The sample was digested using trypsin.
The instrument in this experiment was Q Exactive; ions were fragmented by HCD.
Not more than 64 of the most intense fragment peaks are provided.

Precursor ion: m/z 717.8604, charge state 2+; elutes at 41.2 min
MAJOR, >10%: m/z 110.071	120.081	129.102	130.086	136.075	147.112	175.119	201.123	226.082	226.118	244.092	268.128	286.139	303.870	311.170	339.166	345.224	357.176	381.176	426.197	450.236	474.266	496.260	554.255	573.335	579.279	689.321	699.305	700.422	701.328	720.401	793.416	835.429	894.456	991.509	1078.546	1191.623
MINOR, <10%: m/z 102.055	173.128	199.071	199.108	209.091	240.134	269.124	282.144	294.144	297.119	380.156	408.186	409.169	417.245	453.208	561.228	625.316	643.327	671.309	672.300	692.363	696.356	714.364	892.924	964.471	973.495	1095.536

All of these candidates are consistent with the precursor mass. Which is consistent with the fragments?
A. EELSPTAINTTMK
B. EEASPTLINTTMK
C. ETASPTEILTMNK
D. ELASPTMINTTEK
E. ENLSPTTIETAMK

Answer: E

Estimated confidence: firm
Annotation:
* 991.509 = y9
* 244.092 = b2
* 268.128 = int(SPT-18)
* 129.102 = y1-18
* 1078.546 = y10
* 226.082 = b2-18
* 450.236 = y4
* 793.416 = y7
* 339.166 = b3-18
* 894.456 = y8
* 357.176 = b3
* 426.197 = b4-18
* 147.112 = y1
* 496.260 = y9(2+)
* 579.279 = y5
* 201.123 = int(LS)
* 1191.623 = y11
* 286.139 = int(SPT)
* 130.086 = y1-17
* 692.363 = y6
* 102.055 = a1
* 973.495 = y9-18
* 173.128 = int(LS-28)
* 199.108 = int(PT)
* 643.327 = int(PTTIET)